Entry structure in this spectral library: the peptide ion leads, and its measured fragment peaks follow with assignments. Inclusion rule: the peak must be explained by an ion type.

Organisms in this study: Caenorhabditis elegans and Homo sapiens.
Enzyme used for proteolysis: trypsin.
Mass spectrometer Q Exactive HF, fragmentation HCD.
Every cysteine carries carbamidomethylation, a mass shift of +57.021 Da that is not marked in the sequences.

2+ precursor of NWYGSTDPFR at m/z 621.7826
87.056 (0.05) (a1)
88.040 (0.10) (immonium D)
120.081 (0.22) (immonium F)
136.076 (0.34) (immonium Y)
159.092 (0.43) (immonium W)
175.119 (0.23) (y1)
213.086 (0.03) (internal DP)
245.129 (0.05) (internal PF)
273.135 (0.97) (a2)
283.119 (0.07) (b2-18)
284.102 (0.11) (b2-17)
301.130 (0.24) (b2)
402.215 (0.12) (y3-17)
419.240 (1.00) (y3)
464.191 (0.09) (b3)
534.268 (0.05) (y4)
635.315 (0.05) (y5)
722.348 (0.08) (y6)
779.370 (0.47) (y7)
942.433 (0.60) (y8)
Posterior probability: 0.99

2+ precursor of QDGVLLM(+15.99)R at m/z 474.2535
72.081 (0.61) (immonium V)
84.045 (0.20) (immonium Q-17)
86.097 (1.00) (immonium L/I)
101.072 (0.25) (a1)
175.120 (0.34) (y1)
216.098 (0.13) (a2)
226.083 (0.22) (b2-18)
227.067 (0.18) (b2-17)
244.093 (0.12) (b2)
258.155 (0.14) (y2-64)
322.154 (0.17) (y2)
371.239 (0.29) (y3-64)
382.173 (0.12) (b4-18)
383.158 (0.10) (b4-17)
435.238 (0.27) (y3)
465.249 (0.22) (precursor-18^2+)
484.324 (0.61) (y4-64)
495.252 (0.07) (b5-18)
548.323 (0.44) (y4)
704.409 (0.11) (y6)
755.442 (0.12) (y7-64)
Posterior probability: 0.99

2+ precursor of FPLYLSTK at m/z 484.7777
70.066 (0.50) (immonium P)
84.081 (0.09) (immonium K-17)
86.097 (0.57) (immonium L/I)
120.081 (1.00) (immonium F)
129.102 (0.18) (y1-18)
130.087 (0.10) (y1-17)
136.076 (0.11) (immonium Y)
147.113 (0.21) (y1)
183.149 (0.30) (internal PL-28)
201.123 (0.07) (internal LS)
211.145 (0.20) (internal PL)
217.134 (0.13) (a2)
245.129 (0.09) (b2)
248.161 (0.07) (y2)
249.160 (0.06) (internal LY-28)
277.155 (0.10) (internal LY)
335.192 (0.17) (y3)
374.208 (0.10) (internal PLY)
411.243 (0.29) (y7^2+)
448.277 (0.11) (y4)
611.341 (0.25) (y5)
724.425 (0.20) (y6)
821.480 (0.07) (y7)
Posterior probability: 0.99

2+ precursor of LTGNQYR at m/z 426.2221
74.061 (0.08) (immonium T)
84.045 (0.03) (immonium Q-17)
86.097 (1.00) (immonium L/I)
87.056 (0.02) (immonium N)
101.072 (0.04) (immonium Q)
131.082 (0.41) (internal TG-28)
136.076 (0.02) (immonium Y)
158.092 (0.02) (y1-17)
159.077 (0.23) (internal TG)
172.072 (0.02) (internal GN)
175.119 (0.13) (y1)
187.144 (0.27) (a2)
197.129 (0.04) (b2-18)
215.139 (0.09) (b2)
300.129 (0.02) (internal GNQ)
321.155 (0.03) (y2-17)
338.181 (0.06) (y2)
449.214 (0.02) (y3-17)
580.282 (0.05) (y4)
620.283 (0.03) (y5-17)
637.306 (0.40) (y5)
738.354 (0.28) (y6)
Posterior probability: 0.99

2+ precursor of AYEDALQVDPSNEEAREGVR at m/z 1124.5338
175.119 (0.09) (y1)
207.113 (0.02) (a2)
235.107 (0.03) (b2)
242.150 (0.01) (internal LQ)
293.115 (0.01) (internal YE)
331.211 (0.05) (y3)
343.161 (0.02) (internal QVD)
428.217 (0.02) (internal DALQ)
460.252 (0.02) (y4)
479.179 (0.02) (b4)
522.222 (0.02) (a5)
550.213 (0.06) (b5)
613.299 (0.04) (y11-18^2+)
613.797 (0.04) (y11-17^2+)
622.306 (1.00) (y11^2+)
635.308 (0.02) (a6)
645.285 (0.01) (b6-18)
663.302 (0.06) (b6)
670.357 (0.01) (y6-17)
687.388 (0.03) (y6)
791.356 (0.03) (b7)
816.446 (0.01) (y7)
885.442 (0.18) (y16^2+)
890.418 (0.03) (b8)
928.453 (0.01) (y8-17)
942.962 (0.02) (y17^2+)
1005.454 (0.04) (b9)
1115.531 (0.02) (precursor-18^2+)
1116.020 (0.06) (precursor-17^2+)
1225.595 (0.03) (y11-18)
1226.573 (0.08) (y11-17)
1243.600 (0.28) (y11)
1341.600 (0.03) (y12-17)
1440.655 (0.02) (y13-17)
Posterior probability: 0.99

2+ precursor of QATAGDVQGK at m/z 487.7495
72.082 (0.34) (immonium V)
74.061 (0.54) (immonium T)
84.045 (0.47) (immonium Q-17)
84.081 (0.53) (immonium K-17)
101.072 (0.68) (a1)
129.066 (0.26) (internal AG)
129.102 (1.00) (y1-18)
130.086 (0.36) (y1-17)
145.098 (0.36) (internal AT-28)
147.113 (0.77) (y1)
155.082 (0.57) (internal AT-18)
172.108 (0.59) (a2)
173.093 (0.28) (internal AT)
182.093 (0.47) (b2-18)
183.077 (0.29) (b2-17)
186.124 (0.24) (y2-18)
200.103 (0.30) (b2)
204.134 (0.89) (y2)
228.135 (0.32) (internal VQ)
244.092 (0.16) (internal AGD)
272.124 (0.14) (internal GDV)
283.140 (0.18) (b3-18)
284.124 (0.48) (b3-17)
314.182 (0.24) (y3-18)
315.165 (0.56) (y3-17)
332.193 (0.47) (y3)
431.261 (0.42) (y4)
478.743 (0.67) (precursor-18^2+)
526.225 (0.47) (b6-18)
546.286 (0.21) (y5)
603.312 (0.91) (y6)
625.293 (0.13) (b7-18)
674.350 (0.37) (y7)
775.398 (0.50) (y8)
Posterior probability: 0.99